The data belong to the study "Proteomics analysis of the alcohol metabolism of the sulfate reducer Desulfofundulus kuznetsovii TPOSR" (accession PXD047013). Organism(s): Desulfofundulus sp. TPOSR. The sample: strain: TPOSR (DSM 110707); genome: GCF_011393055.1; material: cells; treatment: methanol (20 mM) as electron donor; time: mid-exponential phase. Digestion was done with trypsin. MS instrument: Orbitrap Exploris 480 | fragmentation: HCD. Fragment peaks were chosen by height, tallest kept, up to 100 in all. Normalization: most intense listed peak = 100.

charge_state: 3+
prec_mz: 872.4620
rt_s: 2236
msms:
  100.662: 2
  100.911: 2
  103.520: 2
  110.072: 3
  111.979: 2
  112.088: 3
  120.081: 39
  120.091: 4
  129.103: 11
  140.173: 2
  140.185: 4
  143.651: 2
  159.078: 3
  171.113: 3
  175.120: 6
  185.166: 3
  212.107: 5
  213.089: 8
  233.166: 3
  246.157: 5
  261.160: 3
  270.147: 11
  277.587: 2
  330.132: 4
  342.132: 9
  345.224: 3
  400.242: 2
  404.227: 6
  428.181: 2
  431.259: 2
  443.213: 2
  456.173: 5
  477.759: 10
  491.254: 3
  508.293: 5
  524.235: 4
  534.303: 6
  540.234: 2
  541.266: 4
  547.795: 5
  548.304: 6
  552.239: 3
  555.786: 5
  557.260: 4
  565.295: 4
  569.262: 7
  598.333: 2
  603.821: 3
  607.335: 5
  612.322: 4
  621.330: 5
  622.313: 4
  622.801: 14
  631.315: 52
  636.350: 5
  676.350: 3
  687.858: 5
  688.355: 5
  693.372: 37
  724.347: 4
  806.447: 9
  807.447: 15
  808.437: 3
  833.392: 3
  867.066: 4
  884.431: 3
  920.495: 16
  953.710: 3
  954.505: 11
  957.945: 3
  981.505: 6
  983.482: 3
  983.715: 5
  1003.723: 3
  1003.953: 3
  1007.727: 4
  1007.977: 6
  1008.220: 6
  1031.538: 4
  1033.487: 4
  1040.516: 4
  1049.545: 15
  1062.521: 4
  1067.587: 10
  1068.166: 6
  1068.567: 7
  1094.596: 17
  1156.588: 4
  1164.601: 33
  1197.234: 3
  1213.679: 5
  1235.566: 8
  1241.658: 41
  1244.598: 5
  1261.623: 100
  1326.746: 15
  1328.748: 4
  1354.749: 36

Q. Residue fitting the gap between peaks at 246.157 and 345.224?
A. Taking the difference yields 99.067, in agreement with valine (V), residue mass 99.068.

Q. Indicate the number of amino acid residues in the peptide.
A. Its length is 23 residues.

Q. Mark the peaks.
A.
m/z 175.120: y1
m/z 246.157: y2
m/z 345.224: y3
m/z 508.293: y4
m/z 636.350: y5
m/z 693.372: y6
m/z 806.447: y7
m/z 920.495: y8
m/z 1049.545: y9
m/z 1261.623: y11
m/z 631.315: y11^2+
m/z 687.858: y12^2+
m/z 1164.601: y20^2+
m/z 981.505: b9
m/z 491.254: b9^2+
m/z 1094.596: b10
m/z 547.795: b10^2+
m/z 1241.658: b11
m/z 621.330: b11^2+
m/z 1354.749: b12
m/z 676.350: y6-NH3
m/z 1031.538: y9-H2O
m/z 1244.598: y11-NH3
m/z 622.313: y11-H2O^2+
m/z 622.801: y11-NH3^2+
m/z 270.147: b3-H2O
m/z 612.322: b11-H2O^2+
m/z 1326.746: a12
m/z 171.113: int LG
m/z 213.089: int PD
m/z 233.166: int LF-CO
m/z 261.160: int LF
m/z 342.132: int PED
m/z 456.173: int PDEN
m/z 569.262: int PDENL
m/z 112.088: Imm-R-NH3
m/z 120.081: Imm-F
m/z 688.355: y12^2+ 13C

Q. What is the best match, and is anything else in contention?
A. SSLPEDRPVLFIPDENLGQYVAR
Probability correct: 99%
Lower-ranked matches: none close

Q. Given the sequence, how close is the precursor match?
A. The theoretical m/z is 872.4536, which gives an error of +9.6 ppm.

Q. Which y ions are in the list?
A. y1, y2, y3, y4, y5, y6, y7, y8, y9, y11, y12 and y20.

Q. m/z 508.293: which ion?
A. Peak m/z 508.293 -> y4: the last 4 residues (YVAR), charge 1+.